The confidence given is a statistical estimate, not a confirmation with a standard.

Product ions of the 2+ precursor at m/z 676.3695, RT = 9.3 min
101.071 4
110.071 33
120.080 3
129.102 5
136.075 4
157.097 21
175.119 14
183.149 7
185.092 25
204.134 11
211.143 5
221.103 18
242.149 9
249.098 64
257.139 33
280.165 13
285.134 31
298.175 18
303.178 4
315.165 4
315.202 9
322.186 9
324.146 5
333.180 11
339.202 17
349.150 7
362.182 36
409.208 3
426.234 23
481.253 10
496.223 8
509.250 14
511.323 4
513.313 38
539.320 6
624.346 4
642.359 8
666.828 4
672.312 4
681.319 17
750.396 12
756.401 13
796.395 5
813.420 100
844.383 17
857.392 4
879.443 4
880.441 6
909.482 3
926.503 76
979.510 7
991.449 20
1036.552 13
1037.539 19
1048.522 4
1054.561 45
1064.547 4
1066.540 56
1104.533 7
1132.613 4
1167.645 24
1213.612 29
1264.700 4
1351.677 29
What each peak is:
  175.119 y1 +R
  303.178 y2 +Q
  513.313 y4 +PL
  642.359 y5 +E
  756.401 y6 +N
  813.420 y7 +G
  926.503 y8 +L
  1054.561 y9 +Q
  1167.645 y10 +L
  1264.700 y11 +P
  185.092 b2 +SP
  298.175 b3 +L
  426.234 b4 +Q
  539.320 b5 +L
  624.346 y5-H2O
  796.395 y7-NH3
  909.482 y8-NH3
  1036.552 y9-H2O
  1037.539 y9-NH3
  280.165 b3-H2O
  409.208 b4-NH3
  157.097 a2
  511.323 a5
  183.149 internal-PL-CO
  211.143 internal-PL
  242.149 internal-LQ
  339.202 internal-PLQ
  101.071 imm. Q
Candidates: {"SPLQLGNEPLQR": "99%"}
Mods: none
Chemical formula: C58H98N18O19
Calculated monoisotopic mass: 1350.7256 Da
Error: -0.8 ppm
Explained intensity: 49%
Bonds covered: 10 of 11
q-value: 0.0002
Measured neutral mass: 1350.724 Da

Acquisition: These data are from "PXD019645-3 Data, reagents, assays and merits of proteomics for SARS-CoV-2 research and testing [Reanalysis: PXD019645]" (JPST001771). Recorded for this sample: material: cells. The digest was prepared with trypsin. MS used: Orbitrap Fusion Lumos.